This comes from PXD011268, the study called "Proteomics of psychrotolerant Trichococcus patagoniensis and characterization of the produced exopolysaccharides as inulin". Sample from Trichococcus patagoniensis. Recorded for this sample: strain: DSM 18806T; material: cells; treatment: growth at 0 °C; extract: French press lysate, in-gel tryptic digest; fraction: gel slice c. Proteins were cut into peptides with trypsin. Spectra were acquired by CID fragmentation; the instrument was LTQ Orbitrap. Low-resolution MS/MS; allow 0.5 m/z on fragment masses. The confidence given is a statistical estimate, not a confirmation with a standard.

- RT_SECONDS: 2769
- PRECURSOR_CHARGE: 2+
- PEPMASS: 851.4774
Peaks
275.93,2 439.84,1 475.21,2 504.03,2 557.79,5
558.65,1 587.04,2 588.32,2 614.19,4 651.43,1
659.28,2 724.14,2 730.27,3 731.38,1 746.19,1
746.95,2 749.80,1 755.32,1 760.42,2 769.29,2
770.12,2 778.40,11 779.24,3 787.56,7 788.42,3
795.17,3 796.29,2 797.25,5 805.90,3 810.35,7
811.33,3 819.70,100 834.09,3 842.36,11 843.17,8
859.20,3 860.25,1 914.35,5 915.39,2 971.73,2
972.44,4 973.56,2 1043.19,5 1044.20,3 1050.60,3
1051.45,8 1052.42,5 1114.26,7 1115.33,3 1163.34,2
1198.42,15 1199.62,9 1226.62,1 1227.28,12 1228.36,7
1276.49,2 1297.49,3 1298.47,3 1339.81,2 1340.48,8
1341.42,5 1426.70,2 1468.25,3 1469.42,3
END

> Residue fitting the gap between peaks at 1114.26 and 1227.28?
The match is leucine or isoleucine (L/I): gap 113.02, residue mass 113.08.

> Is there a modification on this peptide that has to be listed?
Yes, this peptide carries oxidation on M1.

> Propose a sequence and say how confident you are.
M[+15.9949]GAEVFHALAAILKSK (very high)

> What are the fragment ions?
475.21	y4
504.03	b5
659.28	y6
730.27	y7
731.38	y7 isotope
778.40	b15++ or y15++
842.36	parent-H2O++
859.20	b8
860.25	b8 isotope
914.35	y9
915.39	y9 isotope
1043.19	b10
1044.20	b10 isotope
1051.45	y10
1052.42	y10 isotope
1114.26	b11
1115.33	b11 isotope
1198.42	y11
1227.28	b12
1228.36	b12 isotope
1297.49	y12
1298.47	y12 isotope
1340.48	b13
1341.42	b13 isotope
1426.70	y13

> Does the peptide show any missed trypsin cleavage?
1, C-terminal to K14.

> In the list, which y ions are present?
y4, y6, y7, y9, y10, y11, y12 and y13.